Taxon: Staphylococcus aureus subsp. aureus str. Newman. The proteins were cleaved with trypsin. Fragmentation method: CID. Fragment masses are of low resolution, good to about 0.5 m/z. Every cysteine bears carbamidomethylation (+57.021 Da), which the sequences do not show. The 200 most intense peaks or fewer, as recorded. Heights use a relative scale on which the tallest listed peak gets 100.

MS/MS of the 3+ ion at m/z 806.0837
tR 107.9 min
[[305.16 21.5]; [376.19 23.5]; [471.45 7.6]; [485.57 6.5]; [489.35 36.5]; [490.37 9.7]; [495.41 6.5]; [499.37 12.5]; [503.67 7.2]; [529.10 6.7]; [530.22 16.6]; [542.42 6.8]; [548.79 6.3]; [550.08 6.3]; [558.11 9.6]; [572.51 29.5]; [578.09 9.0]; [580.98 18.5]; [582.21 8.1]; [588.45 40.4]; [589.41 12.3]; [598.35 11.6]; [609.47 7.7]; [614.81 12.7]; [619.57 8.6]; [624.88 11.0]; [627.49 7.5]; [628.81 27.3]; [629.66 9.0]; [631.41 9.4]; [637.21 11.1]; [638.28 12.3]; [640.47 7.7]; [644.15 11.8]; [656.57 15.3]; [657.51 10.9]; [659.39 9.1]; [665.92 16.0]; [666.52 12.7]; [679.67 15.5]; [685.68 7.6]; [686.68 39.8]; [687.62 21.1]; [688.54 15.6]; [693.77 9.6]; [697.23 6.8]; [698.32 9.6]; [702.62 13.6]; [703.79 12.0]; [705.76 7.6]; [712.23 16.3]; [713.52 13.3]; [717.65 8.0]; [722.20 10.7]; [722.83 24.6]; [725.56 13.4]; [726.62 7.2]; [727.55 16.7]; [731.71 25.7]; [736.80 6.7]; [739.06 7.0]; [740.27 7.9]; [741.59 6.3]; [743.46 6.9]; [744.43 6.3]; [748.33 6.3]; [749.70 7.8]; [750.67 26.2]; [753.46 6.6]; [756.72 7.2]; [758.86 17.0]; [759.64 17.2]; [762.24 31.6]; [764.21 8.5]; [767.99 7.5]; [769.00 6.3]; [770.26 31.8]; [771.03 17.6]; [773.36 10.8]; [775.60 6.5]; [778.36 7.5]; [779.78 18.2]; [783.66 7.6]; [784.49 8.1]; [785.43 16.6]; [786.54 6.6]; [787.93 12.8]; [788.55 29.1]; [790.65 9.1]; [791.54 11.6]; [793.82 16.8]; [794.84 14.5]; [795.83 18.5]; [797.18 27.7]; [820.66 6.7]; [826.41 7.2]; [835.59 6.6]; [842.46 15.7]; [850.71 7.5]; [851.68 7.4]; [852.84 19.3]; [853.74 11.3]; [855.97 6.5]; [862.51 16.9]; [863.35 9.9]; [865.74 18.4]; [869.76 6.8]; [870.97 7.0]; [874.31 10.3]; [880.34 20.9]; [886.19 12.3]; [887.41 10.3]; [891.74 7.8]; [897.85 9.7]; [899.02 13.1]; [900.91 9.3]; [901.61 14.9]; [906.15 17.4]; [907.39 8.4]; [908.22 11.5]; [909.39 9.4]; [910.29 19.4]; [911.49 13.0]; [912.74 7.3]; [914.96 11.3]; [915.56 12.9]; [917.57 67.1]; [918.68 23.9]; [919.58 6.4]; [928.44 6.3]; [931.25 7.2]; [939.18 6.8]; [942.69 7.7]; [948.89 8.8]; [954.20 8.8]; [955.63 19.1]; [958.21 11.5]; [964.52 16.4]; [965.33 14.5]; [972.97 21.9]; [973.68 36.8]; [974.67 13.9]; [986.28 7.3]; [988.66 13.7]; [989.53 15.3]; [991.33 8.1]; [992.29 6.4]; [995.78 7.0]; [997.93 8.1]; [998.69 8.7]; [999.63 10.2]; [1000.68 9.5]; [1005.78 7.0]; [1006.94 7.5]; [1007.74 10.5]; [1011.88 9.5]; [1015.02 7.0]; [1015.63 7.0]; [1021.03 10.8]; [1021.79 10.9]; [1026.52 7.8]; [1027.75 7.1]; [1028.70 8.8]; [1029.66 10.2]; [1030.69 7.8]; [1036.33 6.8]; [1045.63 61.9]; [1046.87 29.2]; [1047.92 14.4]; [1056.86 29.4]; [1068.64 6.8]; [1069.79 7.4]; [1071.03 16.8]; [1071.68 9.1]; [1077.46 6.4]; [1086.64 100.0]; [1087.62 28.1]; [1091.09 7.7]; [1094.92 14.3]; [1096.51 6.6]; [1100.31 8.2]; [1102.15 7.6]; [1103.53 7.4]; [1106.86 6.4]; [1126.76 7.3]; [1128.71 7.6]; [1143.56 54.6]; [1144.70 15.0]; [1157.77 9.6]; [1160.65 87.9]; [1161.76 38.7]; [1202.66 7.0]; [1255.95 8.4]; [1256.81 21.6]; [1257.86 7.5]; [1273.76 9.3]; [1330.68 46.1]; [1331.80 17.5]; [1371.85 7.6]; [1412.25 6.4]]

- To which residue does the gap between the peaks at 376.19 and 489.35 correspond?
  The two peaks differ by 113.16; this matches leucine or isoleucine (L/I), residue mass 113.08.

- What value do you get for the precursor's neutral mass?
  Subtract 1.00728 from the m/z and multiply the result by 3: 2415.229 Da.

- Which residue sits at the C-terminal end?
  K, lysine.

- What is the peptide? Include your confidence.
  VKQEIEDMIGLDQDDVVLASAK
Est. probability: 99%
Other candidates: n/a

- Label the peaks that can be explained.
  [(1086.64, "b9"), (1160.65, "y11"), (917.57, "y9"), (1045.63, "y10"), (1143.56, "b10"), (1330.68, "y13"), (588.45, "y6"), (686.68, "b12^2"), (1161.76, "y11 iso1"), (973.68, "b8"), (489.35, "y5"), (1056.86, "b19^2"), (1087.62, "b9 iso1"), (750.67, "b13^2"), (918.68, "y9 iso1"), (376.19, "y4"), (1256.81, "b11"), (305.16, "y3"), (910.29, "y17^2"), (580.98, "y11^2"), (865.74, "b15^2"), (1331.80, "y13 iso1"), (727.55, "b6"), (964.52, "b17^2"), (665.92, "y13^2"), (842.46, "b7"), (1144.70, "b10 iso1"), (974.67, "b8 iso1"), (787.93, "y15^2"), (589.41, "y6 iso1"), (598.35, "b5"), (914.96, "b16^2"), (1021.03, "b18^2"), (490.37, "y5 iso1"), (1273.76, "y12"), (1100.31, "b20^2"), (784.49, "y8-H2O"), (1371.85, "b12"), (1257.86, "b11 iso1"), (1068.64, "b9-H2O")]

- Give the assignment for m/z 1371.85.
  m/z 1371.85 is due to b12, that is, the first 12 residues (VKQEIEDMIGLD), charge 1+.